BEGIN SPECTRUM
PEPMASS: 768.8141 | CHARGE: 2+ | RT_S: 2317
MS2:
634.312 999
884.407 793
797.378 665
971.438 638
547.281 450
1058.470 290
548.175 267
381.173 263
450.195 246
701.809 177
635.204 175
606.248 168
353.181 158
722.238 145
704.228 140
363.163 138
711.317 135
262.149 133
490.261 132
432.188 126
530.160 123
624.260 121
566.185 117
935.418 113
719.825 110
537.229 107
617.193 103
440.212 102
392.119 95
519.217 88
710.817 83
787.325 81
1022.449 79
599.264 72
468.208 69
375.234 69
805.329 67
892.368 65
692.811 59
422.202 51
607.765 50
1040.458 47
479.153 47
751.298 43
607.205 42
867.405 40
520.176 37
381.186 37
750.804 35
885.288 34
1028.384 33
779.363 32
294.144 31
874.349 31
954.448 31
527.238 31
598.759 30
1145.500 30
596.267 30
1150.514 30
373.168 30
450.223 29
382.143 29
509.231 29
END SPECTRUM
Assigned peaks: y2 at 262.15, y3 at 375.23, y4 at 490.26, y5 at 547.28, y6 at 634.31, y7 at 797.38, y8 at 884.41, y9 at 971.44, y10 at 1058.47, y11 at 1145.50, b3 at 392.12, b4 at 479.15, b5 at 566.19, y7-H2O at 779.36, y10-H2O at 1040.46, y12-H3PO4++ at 607.77, b3-H3PO4 at 294.14, b4-H3PO4 at 381.17, b5-H3PO4 at 468.21, b5-H2O at 548.18, b6-H2O at 635.20, b7-H2O at 722.24, b8-H3PO4 at 805.33, b8-H2O at 885.29, b9-H3PO4 at 892.37, precursor-H3PO4++ at 719.83, SGDI internal at 373.17
Candidates:
1) [Gln->pyro-Glu]-QLS[Phospho]SSSSYSGDISR | 98%
Modified residues: cyclisation to pyroglutamate on the N-terminus and phosphorylation on S3; Monoisotopic mass: 1535.6141 Da; Precursor error: -0.3 ppm; Explained intensity: 66%; Backbone bonds with an ion: 10 of 13; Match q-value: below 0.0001; Source protein: Multidrug resistance-associated protein 1 (ABCC1, P33527); Protein positions: 913-926; Precursor neutral mass: 1535.614 Da; Residues the ladder does not order: Q1-S3, S13-R14

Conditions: Species: Homo sapiens. Digestion protease: trypsin. The peptides were measured on autoflex.